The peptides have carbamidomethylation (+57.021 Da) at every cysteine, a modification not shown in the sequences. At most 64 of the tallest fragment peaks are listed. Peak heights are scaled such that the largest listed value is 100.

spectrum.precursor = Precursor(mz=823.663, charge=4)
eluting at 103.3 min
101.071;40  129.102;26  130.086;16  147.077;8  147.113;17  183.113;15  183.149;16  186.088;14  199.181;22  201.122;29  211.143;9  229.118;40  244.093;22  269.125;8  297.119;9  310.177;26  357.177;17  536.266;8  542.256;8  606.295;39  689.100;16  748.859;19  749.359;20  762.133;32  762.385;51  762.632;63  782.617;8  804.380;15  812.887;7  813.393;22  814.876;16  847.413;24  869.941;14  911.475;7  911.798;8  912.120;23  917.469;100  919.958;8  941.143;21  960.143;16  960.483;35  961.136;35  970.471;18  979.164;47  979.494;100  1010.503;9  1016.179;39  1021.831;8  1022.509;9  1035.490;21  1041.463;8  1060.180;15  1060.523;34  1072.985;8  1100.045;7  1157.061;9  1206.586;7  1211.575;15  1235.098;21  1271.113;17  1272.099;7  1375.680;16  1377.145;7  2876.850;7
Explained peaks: 147.113 = y1 +K; 310.177 = y2 +Y; 1041.463 = y8; 1211.575 = y10 +GL; 606.295 = y10^2; 748.859 = y13^2 +GLD; 812.887 = y14^2 +Q; 919.958 = y16^2 +TI; 970.471 = y17^2 +T; 1206.586 = y21^2; 1235.098 = y22^2 +G; 847.413 = y23^3 +A; 1375.680 = y25^2 +PL; 917.469 = y25^3; 941.143 = y26^3 +A; 960.143 = y27^3 +G; 979.164 = y28^3 +G; 1021.831 = y29^3 +Q; 1060.180 = y30^3 +D; 229.118 = b2 +LD; 357.177 = b3 +Q; 542.256 = b6 +GGA; 129.102 = y1-18; 130.086 = y1-17; 147.077 = y2-17^2; 804.380 = y14-17^2; 1060.523 = b22-18^2; 201.122 = a2; 183.149 = internal PL-28; 186.088 = internal QG; 211.143 = internal PL; 244.093 = internal DQ; 101.071 = immonium Q; 749.359 = y13^2 isotope; 960.483 = y27^3 isotope; 979.494 = y28^3 isotope
Call: LDQGGAPLAGTNKETTIQGLDGLSERCAQYK (confidence 0.99)
Modified residues: only the fixed ones | Chemical formula: C138H227N41O50S | Calculated mass: 3290.6201 Da | Matched intensity: 64% | Backbone bonds with an ion: 17 of 30 | Protein match: Fructose-bisphosphate aldolase B (ALDOB, P05062) | Protein's organism: Homo sapiens | Neutral mass: 3290.623 Da | Order not shown by the fragments: P7-L8, T11-E14, T16-I17, G19-D21, G22-L23, S24-Q29

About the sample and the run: Sample: Homo sapiens. Sample conditions: method: Q Exactive, LC-MS/MS. Proteolysis: trypsin. Fragmentation type: HCD.